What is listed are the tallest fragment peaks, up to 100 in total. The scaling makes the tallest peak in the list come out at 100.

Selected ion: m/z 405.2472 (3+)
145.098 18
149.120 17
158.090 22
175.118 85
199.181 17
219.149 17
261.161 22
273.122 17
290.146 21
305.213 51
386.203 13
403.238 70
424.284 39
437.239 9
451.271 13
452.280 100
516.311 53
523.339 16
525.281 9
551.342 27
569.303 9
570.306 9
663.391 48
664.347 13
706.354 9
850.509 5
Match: [iTRAQ8plex]-FVFLLDR
Est. probability: 99%
PTMs: an iTRAQ 8-plex tag on the N-terminus; Formula: C52[13C]7H92N13[15N]O13; Monoisotopic mass: 1212.7173 Da; Matched intensity: 78%; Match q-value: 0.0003; Residues whose order the peaks leave open: none
Interpreted peaks: y_1 (175.118) | y_2 (290.146) | y_3 (403.238) | y_4 (516.311) | y_5 (663.391) | b_1 (452.280) | b_2 (551.342) | y_1-NH3 (158.090) | y_2-NH3 (273.122) | y_3-NH3 (386.203) | a_1 (424.284) | internal-FL (261.161) | tag ion (305.213)

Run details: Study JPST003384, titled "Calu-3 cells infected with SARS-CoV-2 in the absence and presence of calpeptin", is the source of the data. The sample under study is from Homo sapiens. Protease for the digest: trypsin. Measurements were performed with TripleTOF 5600 as the instrument.